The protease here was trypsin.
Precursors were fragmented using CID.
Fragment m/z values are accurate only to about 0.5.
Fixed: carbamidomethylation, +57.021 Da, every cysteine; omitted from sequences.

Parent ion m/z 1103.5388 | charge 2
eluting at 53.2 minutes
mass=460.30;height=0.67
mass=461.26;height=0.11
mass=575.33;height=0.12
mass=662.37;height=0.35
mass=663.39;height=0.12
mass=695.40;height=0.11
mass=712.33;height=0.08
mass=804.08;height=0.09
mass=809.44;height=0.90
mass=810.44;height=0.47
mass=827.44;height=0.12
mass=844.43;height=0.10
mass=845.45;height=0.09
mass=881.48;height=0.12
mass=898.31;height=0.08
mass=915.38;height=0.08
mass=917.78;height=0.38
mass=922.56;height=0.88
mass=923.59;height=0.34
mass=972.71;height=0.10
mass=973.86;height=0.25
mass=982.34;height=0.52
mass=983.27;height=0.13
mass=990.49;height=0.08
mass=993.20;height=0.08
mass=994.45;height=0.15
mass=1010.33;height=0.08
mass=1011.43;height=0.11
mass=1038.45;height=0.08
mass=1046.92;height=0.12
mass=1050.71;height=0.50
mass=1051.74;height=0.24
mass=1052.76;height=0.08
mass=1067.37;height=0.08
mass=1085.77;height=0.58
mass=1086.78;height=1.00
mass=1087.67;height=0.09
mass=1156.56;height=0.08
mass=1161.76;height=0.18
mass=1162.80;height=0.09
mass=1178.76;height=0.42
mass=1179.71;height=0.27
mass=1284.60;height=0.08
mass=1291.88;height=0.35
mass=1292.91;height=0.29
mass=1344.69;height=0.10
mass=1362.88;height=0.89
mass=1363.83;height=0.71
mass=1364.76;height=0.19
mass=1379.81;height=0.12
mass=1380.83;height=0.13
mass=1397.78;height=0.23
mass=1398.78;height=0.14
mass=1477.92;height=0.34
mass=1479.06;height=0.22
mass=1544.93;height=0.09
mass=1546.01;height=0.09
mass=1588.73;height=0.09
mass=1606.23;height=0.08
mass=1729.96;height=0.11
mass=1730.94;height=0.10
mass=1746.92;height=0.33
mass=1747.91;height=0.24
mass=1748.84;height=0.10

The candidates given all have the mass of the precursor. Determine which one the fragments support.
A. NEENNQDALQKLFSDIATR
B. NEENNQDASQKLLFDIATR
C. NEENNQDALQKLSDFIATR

Answer: A
Looking at matched b and y ions, we get 21 for A, 12 for B and 18 for C.

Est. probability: 0.99
Assigned peaks:
* 460.30 = y4
* 575.33 = y5
* 662.37 = y6
* 809.44 = y7
* 922.56 = y8
* 1050.71 = y9
* 1178.76 = y10
* 1291.88 = y11
* 1362.88 = y12
* 1477.92 = y13
* 917.78 = y16^2+
* 982.34 = y17^2+
* 1046.92 = y18^2+
* 844.43 = b7
* 915.38 = b8
* 1156.56 = b10
* 1284.60 = b11
* 1397.78 = b12
* 1544.93 = b13
* 1746.92 = b15
* 1161.76 = y10-NH3
* 712.33 = b6-NH3
* 827.44 = b7-NH3
* 898.31 = b8-NH3
* 1011.43 = b9-NH3
* 1379.81 = b12-H2O
* 1380.83 = b12-NH3
* 1729.96 = b15-NH3
* 461.26 = y4 iso1
* 663.39 = y6 iso1
* 810.44 = y7 iso1
* 923.59 = y8 iso1
* 1051.74 = y9 iso1
* 1162.80 = y10-NH3 iso1
* 1179.71 = y10 iso1
* 1292.91 = y11 iso1
* 1363.83 = y12 iso1
* 1398.78 = b12 iso1
* 1479.06 = y13 iso1
* 1546.01 = b13 iso1
* 1730.94 = b15-NH3 iso1
* 1747.91 = b15 iso1